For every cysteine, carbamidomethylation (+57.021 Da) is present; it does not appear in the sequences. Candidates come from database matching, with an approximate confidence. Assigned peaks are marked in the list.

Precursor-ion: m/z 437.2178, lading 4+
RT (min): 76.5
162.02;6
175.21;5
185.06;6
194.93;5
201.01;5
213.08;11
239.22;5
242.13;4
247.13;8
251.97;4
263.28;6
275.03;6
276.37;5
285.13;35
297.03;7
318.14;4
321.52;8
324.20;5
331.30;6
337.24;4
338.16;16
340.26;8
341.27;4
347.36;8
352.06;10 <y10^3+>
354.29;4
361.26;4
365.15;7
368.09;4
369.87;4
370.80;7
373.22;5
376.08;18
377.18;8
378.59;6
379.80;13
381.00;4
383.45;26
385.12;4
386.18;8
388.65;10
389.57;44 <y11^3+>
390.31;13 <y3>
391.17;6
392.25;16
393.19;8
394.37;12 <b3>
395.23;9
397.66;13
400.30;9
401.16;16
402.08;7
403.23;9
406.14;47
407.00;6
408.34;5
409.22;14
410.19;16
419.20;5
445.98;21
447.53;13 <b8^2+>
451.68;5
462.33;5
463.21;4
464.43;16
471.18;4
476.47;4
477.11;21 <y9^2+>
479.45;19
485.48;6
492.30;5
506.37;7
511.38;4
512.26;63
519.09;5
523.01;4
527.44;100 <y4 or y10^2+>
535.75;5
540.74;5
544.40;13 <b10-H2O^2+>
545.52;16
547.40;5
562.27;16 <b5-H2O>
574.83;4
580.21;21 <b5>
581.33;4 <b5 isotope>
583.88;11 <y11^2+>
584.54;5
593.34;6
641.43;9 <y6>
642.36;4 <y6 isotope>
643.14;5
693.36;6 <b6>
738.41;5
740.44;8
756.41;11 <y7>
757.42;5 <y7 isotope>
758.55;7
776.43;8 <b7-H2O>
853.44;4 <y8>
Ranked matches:
* EYTSVITVPN[+0.9840]GGHWGK (confidence 65%)

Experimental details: Sample organism: Gallus gallus. Conditions of this sample: strain: Lohmann Tradition laying hens; material: egg vitelline membrane; time: 28 days storage; treatment: storage at 4 °C. Enzyme: trypsin. Acquired on LTQ Orbitrap Velos. Fragment tolerance: 0.5 m/z.